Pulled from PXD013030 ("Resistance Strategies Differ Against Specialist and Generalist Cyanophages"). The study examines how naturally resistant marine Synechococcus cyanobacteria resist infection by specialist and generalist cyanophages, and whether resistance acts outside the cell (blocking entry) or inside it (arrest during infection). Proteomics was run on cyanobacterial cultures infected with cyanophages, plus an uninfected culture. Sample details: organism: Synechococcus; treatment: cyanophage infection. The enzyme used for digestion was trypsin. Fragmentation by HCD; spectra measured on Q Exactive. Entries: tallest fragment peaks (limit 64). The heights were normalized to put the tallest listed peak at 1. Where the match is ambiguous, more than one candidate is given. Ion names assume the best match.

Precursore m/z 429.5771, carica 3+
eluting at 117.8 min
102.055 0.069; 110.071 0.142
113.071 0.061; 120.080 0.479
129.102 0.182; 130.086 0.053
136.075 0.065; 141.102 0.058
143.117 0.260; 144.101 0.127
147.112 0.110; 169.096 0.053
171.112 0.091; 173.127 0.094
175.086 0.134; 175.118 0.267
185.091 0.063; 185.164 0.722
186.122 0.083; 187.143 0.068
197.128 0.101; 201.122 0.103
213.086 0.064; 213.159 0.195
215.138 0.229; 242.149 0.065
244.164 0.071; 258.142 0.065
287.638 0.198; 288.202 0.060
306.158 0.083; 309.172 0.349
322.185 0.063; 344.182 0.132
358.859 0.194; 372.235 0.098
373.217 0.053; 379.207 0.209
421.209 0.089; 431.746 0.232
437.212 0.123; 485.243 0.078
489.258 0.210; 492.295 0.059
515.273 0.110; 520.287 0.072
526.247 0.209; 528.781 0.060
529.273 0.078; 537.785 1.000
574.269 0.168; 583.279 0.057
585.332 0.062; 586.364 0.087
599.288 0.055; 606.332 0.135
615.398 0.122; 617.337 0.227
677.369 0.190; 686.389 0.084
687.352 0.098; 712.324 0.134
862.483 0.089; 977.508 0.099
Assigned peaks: immonium F at 120.080, internal-LG-CO at 143.117, internal-LG at 171.112, y1 at 175.118, internal-PD-CO at 185.091, a2 at 185.164, internal-VP at 197.128, internal-PD at 213.086, b2 at 213.159, y2 at 322.185, y9+++ at 358.859, y3 at 379.207, y7++ at 431.746, y8++ at 489.258, y4 at 492.295, y9-H2O++ at 528.781, y9-NH3++ at 529.273, y9++ at 537.785, internal-PDK[Carbamidomethyl]AN at 583.279, y5 at 606.332, y6 at 677.369, y7 at 862.483, y8 at 977.508
Rank 1: LVPDK[Carbamidomethyl]ANLGFR, 90%
PTMs: carbamidomethylation on K5
Precursor error: -3.7 ppm
Bonds covered: 9 of 10
Measured neutral mass: 1285.709 Da
Residues the ladder does not order: L1-V2